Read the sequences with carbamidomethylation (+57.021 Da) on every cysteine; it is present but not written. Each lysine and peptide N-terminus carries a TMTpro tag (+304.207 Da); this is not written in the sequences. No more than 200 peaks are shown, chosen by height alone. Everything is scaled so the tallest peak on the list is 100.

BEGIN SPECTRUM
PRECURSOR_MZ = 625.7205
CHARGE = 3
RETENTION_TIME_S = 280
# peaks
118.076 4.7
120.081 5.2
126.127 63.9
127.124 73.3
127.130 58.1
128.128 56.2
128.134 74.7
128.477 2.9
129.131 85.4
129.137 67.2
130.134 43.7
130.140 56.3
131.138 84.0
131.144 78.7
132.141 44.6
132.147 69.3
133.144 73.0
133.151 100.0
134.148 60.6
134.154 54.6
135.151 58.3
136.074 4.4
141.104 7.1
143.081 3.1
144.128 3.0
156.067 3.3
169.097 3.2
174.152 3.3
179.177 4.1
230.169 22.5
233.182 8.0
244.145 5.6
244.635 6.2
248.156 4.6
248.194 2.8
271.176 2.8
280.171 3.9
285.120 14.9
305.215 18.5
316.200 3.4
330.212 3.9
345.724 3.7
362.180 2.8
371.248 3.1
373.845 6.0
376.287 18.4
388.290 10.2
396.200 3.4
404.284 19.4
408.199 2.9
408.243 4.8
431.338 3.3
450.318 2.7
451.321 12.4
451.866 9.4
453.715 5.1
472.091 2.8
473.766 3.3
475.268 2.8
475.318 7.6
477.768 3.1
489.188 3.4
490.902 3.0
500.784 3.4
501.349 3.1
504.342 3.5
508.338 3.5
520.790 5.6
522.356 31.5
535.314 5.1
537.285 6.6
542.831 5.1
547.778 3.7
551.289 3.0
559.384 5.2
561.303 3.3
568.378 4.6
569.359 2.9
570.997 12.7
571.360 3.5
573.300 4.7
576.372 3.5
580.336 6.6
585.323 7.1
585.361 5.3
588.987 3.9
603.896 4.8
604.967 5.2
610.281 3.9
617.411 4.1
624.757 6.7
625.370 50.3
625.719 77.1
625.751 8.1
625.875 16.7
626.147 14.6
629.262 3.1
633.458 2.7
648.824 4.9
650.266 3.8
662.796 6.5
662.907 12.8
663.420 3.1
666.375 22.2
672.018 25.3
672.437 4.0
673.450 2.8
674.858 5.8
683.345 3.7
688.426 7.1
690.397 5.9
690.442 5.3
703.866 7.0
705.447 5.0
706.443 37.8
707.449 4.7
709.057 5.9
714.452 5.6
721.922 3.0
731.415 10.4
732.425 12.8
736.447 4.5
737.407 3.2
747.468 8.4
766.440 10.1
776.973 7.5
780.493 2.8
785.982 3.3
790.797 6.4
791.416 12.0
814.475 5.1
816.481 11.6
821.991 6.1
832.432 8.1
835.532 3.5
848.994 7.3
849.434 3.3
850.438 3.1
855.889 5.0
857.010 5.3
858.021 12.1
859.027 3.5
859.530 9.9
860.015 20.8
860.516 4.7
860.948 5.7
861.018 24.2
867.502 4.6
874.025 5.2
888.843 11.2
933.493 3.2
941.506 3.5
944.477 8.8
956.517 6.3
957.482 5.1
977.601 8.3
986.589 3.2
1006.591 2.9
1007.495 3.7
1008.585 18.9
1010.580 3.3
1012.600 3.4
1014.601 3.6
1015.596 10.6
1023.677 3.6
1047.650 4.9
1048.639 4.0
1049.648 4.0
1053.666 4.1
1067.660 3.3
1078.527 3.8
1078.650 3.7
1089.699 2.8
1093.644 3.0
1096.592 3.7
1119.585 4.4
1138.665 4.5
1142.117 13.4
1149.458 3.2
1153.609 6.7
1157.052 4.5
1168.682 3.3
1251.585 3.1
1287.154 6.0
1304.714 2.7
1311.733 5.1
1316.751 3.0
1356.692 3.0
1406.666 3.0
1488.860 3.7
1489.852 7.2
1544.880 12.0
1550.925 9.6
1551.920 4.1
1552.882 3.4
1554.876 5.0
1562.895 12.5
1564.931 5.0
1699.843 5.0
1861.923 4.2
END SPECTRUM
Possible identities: {"VFDAKPSAK": 0.99}
Formula: C68[13C]21H146N14[15N]6O22
Calculated monoisotopic mass: 1874.1447 Da
Precursor error: -2.7 ppm
Bond coverage: 7 of 8
Neutral mass: 1874.140 Da
Order not shown by the fragments: P6-S7
Fragment assignments:
immonium F: 120.08
reporter ion: 126.13
reporter ion: 127.12
reporter ion: 127.13
reporter ion: 128.13
reporter ion: 128.13
reporter ion: 129.13
reporter ion: 129.14
reporter ion: 130.13
reporter ion: 130.14
reporter ion: 131.14
reporter ion: 131.14
reporter ion: 132.14
reporter ion: 132.15
reporter ion: 133.14
reporter ion: 133.15
reporter ion: 134.15
reporter ion: 134.15
reporter ion: 135.15
whole tag: 305.22
a1: 376.29
b1: 404.28
y1: 451.32
y2: 522.36
b5^2+: 585.36
p^3+: 625.72
y7^2+: 662.91
b3: 666.38
y4-H2O: 688.43
y4: 706.44
y4 13C: 707.45
y8^2+: 736.45
b4: 737.41
internal-FDAK: 766.44

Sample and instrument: Material from Homo sapiens was analysed. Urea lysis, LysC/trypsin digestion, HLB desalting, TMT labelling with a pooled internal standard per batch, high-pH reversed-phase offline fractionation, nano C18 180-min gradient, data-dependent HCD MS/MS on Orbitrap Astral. The sample: run type: fraction series; material: spinal cord tissue; extract: high-pH reversed-phase peptide fraction; fraction: 28. Digestion enzyme: trypsin. Instrument: Orbitrap Astral, HCD.